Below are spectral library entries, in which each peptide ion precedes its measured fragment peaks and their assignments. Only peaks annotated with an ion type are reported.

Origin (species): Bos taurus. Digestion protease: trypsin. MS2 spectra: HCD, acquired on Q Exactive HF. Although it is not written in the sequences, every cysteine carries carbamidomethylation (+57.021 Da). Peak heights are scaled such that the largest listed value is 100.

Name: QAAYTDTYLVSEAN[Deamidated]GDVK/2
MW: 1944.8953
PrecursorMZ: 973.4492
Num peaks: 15
129.102 32 y1-H2O
136.075 35 immonium Y
147.112 42 y1
172.109 29 a2
200.102 61 b2
246.184 34 y2
271.141 72 b3
418.232 24 y4
604.300 37 y6
820.370 100 y8
919.436 55 y9
1032.515 47 y10
1195.593 40 y11
1411.662 48 y13
1512.715 49 y14
Confidence: 95%